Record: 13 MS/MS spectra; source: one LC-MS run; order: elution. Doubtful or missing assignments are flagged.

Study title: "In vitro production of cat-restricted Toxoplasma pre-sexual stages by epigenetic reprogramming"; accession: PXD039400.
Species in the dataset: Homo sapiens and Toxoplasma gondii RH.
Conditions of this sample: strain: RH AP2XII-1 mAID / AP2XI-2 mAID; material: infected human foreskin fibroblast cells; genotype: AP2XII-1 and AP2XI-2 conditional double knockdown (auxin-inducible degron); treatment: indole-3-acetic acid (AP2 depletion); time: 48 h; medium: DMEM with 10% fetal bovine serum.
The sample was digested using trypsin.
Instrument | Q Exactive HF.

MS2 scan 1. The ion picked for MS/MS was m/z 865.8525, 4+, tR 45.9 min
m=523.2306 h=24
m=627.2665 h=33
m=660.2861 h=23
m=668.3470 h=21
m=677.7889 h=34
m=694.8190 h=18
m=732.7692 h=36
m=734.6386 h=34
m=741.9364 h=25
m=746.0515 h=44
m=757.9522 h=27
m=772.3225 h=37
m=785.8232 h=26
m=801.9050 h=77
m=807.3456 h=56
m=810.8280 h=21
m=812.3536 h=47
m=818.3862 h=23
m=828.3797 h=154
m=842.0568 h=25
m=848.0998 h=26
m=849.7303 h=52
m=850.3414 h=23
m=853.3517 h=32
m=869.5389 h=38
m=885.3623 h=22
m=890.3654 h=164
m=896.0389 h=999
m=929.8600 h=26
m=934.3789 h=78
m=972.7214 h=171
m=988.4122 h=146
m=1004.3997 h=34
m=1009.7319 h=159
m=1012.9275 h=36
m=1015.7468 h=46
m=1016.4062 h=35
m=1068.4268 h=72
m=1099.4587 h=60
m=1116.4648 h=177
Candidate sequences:
- EGAGTQDDPC(cam)IDRDEC(cam)ATNTHQC(cam)PAHSTC(cam)R isolated at M+1 (60%)
- EGAGTQDDPC(cam)IDRDEC(cam)ATN(deam)THQC(cam)PAHSTC(cam)R (30%)
Deamidation and a 13C precursor both add about 1 Da.
Protein match: Microneme protein MIC12 (BN1205_109190, B9QP44)
Ions assigned, taking the likeliest candidate:
  523.2306 y4+
  660.2861 y5+
  828.3797 y7+
  988.4122 y8+
  1116.4648 y9+
  627.2665 y10++
  677.7889 y11++
  896.0389 y22+++
  934.3789 y23+++
  972.7214 y24+++

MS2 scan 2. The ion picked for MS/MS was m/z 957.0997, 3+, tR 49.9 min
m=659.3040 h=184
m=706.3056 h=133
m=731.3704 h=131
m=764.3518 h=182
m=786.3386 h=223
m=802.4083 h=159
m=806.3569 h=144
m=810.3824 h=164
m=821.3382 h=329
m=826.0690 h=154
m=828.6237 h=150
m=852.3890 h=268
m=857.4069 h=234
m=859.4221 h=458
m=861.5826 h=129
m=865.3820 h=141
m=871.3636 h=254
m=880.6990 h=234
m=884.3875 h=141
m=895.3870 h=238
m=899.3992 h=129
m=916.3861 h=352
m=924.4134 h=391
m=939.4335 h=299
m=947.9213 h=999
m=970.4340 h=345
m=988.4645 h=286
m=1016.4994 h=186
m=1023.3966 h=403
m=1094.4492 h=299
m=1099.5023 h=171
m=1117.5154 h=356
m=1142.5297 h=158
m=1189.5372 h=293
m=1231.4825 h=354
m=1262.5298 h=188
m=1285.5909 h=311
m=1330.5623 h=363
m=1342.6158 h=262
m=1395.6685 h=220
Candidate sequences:
- ETEGPGPGGAQAGNGSASGPAEEGAAEAAQNK isolated at M+2 (55%)
Ions assigned:
  731.3704 y7+
  802.4083 y8+
  859.4221 y9+
  988.4645 y10+
  1117.5154 y11+
  1285.5909 y13+
  1342.6158 y14+
  1099.5023 y11-H2O+
  899.3992 y20-H2O++
  1262.5298 b15-H2O+

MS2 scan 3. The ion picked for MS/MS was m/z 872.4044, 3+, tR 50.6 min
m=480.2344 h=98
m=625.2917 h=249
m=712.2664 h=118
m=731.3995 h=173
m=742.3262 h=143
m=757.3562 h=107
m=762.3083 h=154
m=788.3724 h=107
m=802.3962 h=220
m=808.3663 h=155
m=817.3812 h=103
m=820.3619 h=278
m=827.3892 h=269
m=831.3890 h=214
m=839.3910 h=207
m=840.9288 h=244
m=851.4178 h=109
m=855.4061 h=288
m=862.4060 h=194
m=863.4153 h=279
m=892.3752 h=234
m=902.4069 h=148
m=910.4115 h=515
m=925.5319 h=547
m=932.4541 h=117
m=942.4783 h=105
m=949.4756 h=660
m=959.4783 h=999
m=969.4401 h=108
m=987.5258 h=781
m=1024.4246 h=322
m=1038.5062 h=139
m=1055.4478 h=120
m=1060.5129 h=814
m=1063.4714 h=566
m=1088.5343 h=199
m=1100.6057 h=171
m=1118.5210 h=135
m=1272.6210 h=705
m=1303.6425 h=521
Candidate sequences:
- SGDKGEGSSSYNAASGVTPSEDDRLK isolated at M+1 (55%)
- SGDKGEGSSSYN(deam)AASGVTPSEDDRLK (5%)
Deamidation and a 13C precursor both add about 1 Da.
Ions assigned, taking the likeliest candidate:
  959.4783 y8+
  480.2344 y8++
  1060.5129 y9+
  1303.6425 y12+
  892.3752 b10+
  1055.4478 b11+

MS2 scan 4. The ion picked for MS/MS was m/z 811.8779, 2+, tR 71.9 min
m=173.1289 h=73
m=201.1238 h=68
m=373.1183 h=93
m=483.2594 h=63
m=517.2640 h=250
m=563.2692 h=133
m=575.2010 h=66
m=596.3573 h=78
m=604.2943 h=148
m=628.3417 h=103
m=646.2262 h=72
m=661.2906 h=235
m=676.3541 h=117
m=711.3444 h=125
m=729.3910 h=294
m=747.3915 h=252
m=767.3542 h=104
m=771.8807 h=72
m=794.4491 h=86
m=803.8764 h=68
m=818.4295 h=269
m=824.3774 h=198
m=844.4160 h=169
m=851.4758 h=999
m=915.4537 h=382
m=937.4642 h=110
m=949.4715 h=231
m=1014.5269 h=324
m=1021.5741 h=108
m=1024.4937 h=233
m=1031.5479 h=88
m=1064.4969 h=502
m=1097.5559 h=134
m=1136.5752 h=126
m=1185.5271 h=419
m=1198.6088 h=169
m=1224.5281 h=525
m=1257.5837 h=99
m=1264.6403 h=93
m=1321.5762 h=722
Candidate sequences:
- TVTPC(cam)DMAAIDETAK (99%)
Modified residues: carbamidomethylation on C5
Share of listed intensity explained: 39%
Bonds covered: 9 of 14
Protein match: GAP45 (BN1205_064420, A0A0F7V9A2)
Ions assigned:
  563.2692 y5+
  676.3541 y6+
  747.3915 y7+
  818.4295 y8+
  949.4715 y9+
  1064.4969 y10+
  1224.5281 y11+
  1321.5762 y12+
  661.2906 y12++
  201.1238 b2+
  173.1289 a2+
  373.1183 int. PC(cam)D
  575.2010 int. PC(cam)DMA

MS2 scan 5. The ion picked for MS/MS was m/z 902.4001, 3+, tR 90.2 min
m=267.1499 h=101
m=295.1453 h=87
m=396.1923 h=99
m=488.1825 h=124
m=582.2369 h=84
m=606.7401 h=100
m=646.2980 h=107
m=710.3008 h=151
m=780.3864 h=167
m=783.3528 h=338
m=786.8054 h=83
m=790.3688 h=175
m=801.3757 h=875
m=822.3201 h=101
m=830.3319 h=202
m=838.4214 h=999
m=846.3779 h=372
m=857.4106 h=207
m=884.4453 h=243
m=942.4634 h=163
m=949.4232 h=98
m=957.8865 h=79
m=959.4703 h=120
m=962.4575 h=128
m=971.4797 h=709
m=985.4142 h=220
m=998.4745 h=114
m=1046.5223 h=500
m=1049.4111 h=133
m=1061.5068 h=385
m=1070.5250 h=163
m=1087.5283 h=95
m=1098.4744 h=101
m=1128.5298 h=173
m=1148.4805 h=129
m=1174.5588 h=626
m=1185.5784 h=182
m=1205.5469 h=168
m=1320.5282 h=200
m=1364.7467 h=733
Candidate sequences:
- FFTLGSHTAVASTGDYSDHQMM(ox)ER isolated at M+1 (50%)
- FFTLGSHTAVASTGDYSDHQM(ox)MER isolated at M+1 (40%)
Too few site-determining ions to place the modification firmly.
Protein match: Proteasome subunit beta (BN1205_080090, V4YZ75)
Ions assigned, taking the likeliest candidate:
  582.2369 y4+
  710.3008 y5+
  1049.4111 y8+
  606.7401 y9++
  786.8054 y13++
  822.3201 y14++
  957.8865 y17++
  1098.4744 y20++
  1205.5469 y22++
  295.1453 b2+
  396.1923 b3+
  962.4575 b9+
  646.2980 y5-CH4SO+
  783.3528 y6-CH4SO+
  830.3319 y6-NH3+
  985.4142 y8-CH4SO+
  1148.4805 y9-CH4SO+
  1320.5282 y11-CH4SO+
  267.1499 a2+

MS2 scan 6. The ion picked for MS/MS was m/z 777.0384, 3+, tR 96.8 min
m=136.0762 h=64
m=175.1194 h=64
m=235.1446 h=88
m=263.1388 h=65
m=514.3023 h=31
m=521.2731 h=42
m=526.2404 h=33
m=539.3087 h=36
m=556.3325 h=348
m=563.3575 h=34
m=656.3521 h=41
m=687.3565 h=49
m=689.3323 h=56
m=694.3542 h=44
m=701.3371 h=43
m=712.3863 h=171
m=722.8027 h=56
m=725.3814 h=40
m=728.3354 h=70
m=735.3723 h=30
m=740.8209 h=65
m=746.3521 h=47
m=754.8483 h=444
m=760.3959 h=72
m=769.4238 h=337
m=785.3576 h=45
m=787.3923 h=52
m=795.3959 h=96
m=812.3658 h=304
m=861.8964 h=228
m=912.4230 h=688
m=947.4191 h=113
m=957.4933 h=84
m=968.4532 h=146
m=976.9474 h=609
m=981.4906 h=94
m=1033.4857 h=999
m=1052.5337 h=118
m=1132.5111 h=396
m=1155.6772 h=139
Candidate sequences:
- VYLETVDMYETAQNDPQRR isolated at M+1 (99%)
Modified residues: none
Share of listed intensity explained: 62%
Bonds covered: 9 of 18
Protein match: peptidylprolyl isomerase (BN1205_011690, B9QIG7)
Ions assigned:
  175.1194 y1+
  556.3325 y4+
  689.3323 y11++
  754.8483 y12++
  812.3658 y13++
  861.8964 y14++
  912.4230 y15++
  976.9474 y16++
  1033.4857 y17++
  263.1388 b2+
  539.3087 y4-NH3+
  235.1446 a2+
  136.0762 Imm-Y

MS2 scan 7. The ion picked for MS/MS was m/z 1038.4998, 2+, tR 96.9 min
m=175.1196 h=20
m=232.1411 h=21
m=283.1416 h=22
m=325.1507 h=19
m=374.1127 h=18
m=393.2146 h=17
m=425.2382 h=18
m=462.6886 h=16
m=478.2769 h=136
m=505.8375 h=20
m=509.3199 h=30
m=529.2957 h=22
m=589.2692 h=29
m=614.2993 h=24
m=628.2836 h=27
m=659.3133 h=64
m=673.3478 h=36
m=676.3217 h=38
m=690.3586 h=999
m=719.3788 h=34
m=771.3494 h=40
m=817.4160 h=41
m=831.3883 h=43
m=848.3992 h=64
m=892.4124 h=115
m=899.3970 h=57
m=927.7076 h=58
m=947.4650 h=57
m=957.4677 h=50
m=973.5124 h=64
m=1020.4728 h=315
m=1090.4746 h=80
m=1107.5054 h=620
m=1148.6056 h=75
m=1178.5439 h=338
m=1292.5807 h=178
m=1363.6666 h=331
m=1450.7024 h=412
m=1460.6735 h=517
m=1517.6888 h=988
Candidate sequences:
- GLGESLGPANASGASDPDFVGR isolated at M+2 (99%)
Modified residues: none
Share of listed intensity explained: 72%
Bonds covered: 11 of 21
Ions assigned:
  175.1196 y1+
  232.1411 y2+
  478.2769 y4+
  690.3586 y6+
  892.4124 y8+
  1020.4728 y10+
  1107.5054 y11+
  1178.5439 y12+
  1292.5807 y13+
  1460.6735 y15+
  1517.6888 y16+
  1090.4746 y11-NH3+
  283.1416 int. PAN

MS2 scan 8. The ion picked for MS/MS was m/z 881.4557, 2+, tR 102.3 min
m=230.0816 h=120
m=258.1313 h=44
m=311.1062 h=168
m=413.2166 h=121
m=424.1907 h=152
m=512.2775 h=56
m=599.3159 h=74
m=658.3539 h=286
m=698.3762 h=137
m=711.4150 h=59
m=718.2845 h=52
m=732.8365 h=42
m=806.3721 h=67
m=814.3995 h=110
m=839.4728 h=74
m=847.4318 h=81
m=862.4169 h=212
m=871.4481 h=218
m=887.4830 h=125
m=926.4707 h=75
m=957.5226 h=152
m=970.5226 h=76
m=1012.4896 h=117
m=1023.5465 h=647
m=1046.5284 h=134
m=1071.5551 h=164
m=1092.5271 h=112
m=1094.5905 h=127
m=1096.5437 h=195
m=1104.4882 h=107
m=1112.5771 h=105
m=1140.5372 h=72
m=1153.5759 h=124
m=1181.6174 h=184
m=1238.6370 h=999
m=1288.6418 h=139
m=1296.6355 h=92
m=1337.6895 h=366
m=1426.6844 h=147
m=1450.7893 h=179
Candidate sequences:
- YM(ox)LVGSAPLDVSVHEK isolated at M+1 (99%)
Modified residues: oxidation on M2
Share of listed intensity explained: 44%
Bonds covered: 10 of 15
Protein match: Long-chain fatty acid CoA ligase, putative (BN1205_103635, V4YTZ2)
Ions assigned:
  413.2166 y3+
  512.2775 y4+
  599.3159 y5+
  698.3762 y6+
  1023.5465 y9+
  1094.5905 y10+
  1181.6174 y11+
  1238.6370 y12+
  1450.7893 y14+
  311.1062 b2+
  424.1907 b3+

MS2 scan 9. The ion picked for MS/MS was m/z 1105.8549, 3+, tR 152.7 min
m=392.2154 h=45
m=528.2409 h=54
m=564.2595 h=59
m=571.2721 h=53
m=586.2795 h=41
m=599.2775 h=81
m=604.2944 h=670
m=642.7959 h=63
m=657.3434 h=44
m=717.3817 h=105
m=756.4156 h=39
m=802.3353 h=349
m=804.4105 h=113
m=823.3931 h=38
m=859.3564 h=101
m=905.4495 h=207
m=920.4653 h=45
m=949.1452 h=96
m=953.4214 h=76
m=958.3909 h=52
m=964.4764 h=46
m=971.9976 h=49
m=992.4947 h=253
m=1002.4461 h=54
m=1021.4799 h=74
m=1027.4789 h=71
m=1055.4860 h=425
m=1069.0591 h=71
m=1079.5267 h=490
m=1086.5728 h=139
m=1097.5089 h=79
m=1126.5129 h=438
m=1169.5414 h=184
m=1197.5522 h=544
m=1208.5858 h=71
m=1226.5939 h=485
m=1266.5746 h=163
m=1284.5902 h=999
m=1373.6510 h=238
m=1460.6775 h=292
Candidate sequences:
- AAGRDESDGPVAASPEVSSASFFSSTSLPDSTGK isolated at M+1 (90%)
Modified residues: none
Share of listed intensity explained: 85%
Bonds covered: 16 of 33
Protein match: RNA polymerase II accessory factor CDC73 (BN1205_107660, B6KRB0)
Ions assigned:
  392.2154 y4+
  604.2944 y6+
  717.3817 y7+
  804.4105 y8+
  905.4495 y9+
  992.4947 y10+
  1079.5267 y11+
  1226.5939 y12+
  1373.6510 y13+
  1460.6775 y14+
  802.3353 b8+
  859.3564 b9+
  1055.4860 b11+
  528.2409 b11++
  1126.5129 b12+
  1197.5522 b13+
  599.2775 b13++
  1284.5902 b14+
  642.7959 b14++
  586.2795 y6-H2O+
  1208.5858 y12-H2O+
  1266.5746 b14-H2O+
  1027.4789 a11+
  571.2721 int. PEVSSA

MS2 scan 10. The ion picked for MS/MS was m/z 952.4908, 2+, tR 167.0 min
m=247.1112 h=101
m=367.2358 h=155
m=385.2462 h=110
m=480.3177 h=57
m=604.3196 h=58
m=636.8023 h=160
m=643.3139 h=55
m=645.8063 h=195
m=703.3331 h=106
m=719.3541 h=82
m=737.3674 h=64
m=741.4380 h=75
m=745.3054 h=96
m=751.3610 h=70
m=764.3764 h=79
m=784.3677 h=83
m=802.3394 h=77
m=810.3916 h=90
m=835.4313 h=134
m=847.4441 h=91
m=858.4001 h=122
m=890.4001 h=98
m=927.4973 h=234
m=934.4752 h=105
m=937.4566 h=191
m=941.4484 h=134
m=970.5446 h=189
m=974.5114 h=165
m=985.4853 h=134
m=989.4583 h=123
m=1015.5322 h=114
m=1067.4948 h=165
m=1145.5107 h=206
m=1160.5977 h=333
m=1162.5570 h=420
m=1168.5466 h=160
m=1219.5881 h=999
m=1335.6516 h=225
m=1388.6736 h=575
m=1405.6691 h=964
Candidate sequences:
- GILTLWGGEEKDELTNK isolated at M+1 (90%)
Modified residues: none
Share of listed intensity explained: 49%
Bonds covered: 9 of 16
Protein match: Kelch motif domain-containing protein (BN1205_026490, B6KJ31)
Ions assigned:
  604.3196 y5+
  719.3541 y6+
  847.4441 y7+
  1162.5570 y10+
  1219.5881 y11+
  1405.6691 y12+
  703.3331 y12++
  810.3916 y14++
  385.2462 b4+
  741.4380 b7+
  927.4973 b9+
  1145.5107 y10-NH3+
  751.3610 y13-NH3++
  367.2358 b4-H2O+
  480.3177 b5-H2O+

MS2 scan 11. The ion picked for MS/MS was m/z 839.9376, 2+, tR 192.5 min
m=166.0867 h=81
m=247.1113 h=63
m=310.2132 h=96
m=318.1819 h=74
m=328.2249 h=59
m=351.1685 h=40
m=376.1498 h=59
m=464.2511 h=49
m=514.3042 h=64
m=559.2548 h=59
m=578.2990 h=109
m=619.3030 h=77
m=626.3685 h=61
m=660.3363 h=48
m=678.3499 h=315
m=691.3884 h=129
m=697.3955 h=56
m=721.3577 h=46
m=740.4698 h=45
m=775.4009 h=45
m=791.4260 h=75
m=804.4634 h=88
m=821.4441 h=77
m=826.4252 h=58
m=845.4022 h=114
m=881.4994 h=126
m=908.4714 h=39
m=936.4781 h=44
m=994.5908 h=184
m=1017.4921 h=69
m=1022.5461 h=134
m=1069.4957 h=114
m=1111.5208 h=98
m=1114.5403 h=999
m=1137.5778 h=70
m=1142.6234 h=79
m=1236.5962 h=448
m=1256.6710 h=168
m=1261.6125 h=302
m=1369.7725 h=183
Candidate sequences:
- GFLVFPATPEVESER isolated at M+1 (85%)
Modified residues: none
Share of listed intensity explained: 32%
Bonds covered: 6 of 14
Protein match: Cysteine repeat modular protein B (TGRH88_015880, A0A7J6KC99)
Ions assigned:
  619.3030 y5+
  845.4022 y7+
  1017.4921 y9+
  1114.5403 y10+
  1261.6125 y11+
  318.1819 b3+

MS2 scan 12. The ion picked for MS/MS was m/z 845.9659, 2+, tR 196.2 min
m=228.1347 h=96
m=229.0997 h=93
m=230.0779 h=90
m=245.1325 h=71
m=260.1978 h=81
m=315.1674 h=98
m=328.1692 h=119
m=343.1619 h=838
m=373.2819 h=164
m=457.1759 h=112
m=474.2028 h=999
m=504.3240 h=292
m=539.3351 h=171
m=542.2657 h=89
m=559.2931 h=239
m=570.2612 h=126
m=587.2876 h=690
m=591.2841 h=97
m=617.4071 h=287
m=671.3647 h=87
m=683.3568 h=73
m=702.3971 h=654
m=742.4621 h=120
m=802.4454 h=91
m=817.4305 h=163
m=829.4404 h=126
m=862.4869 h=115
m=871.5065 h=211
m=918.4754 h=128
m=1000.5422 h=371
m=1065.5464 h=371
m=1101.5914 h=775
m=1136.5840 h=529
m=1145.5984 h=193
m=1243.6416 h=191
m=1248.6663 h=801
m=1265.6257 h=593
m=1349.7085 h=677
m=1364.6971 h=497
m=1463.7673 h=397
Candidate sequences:
- LNLTFTEEGNVAILR isolated at M+1 (99%)
Modified residues: none
Share of listed intensity explained: 26%
Bonds covered: 7 of 14
Protein match: Uncharacterized protein (BN1205_053590, B9QHJ0)
Ions assigned:
  742.4621 y7+
  871.5065 y8+
  1000.5422 y9+
  1101.5914 y10+
  1248.6663 y11+
  1349.7085 y12+
  228.1347 b2+

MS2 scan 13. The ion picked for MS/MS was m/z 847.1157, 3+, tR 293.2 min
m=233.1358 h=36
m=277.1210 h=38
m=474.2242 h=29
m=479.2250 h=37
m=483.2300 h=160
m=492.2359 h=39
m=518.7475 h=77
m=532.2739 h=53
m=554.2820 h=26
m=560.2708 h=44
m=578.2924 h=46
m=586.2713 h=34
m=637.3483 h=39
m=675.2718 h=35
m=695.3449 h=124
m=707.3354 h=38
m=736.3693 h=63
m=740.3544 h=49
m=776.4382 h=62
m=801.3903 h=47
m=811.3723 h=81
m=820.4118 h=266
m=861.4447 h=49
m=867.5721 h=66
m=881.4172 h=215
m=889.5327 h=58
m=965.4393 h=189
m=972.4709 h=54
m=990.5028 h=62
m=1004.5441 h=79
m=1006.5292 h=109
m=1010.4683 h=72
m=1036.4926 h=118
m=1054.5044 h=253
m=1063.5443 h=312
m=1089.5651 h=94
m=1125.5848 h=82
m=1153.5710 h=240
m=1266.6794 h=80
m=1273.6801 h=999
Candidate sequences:
- ELHM(ox)VNAATAVLPLGSVLEVW(diox)GGK (85%)
Modified residues: oxidation on M4 and dioxidation on W21
Share of listed intensity explained: 73%
Bonds covered: 12 of 23
Protein match: Protein kinase (Incomplete catalytic triad) (BN1205_021530, B6KDU5)
Ions assigned:
  479.2250 y4+
  578.2924 y5+
  707.3354 y6+
  820.4118 y7+
  1006.5292 y9+
  1063.5443 y10+
  532.2739 y10++
  1273.6801 y12+
  637.3483 y12++
  740.3544 b6+
  811.3723 b7+
  492.2359 b9++
  1054.5044 b10+
  1153.5710 b11+
  965.4393 b9-H2O+
  483.2300 b9-H2O++
  990.5028 b10-CH4SO+
  1036.4926 b10-H2O+
  518.7475 b10-H2O++
  1089.5651 b11-CH4SO+
  560.2708 int. LEVW(diox)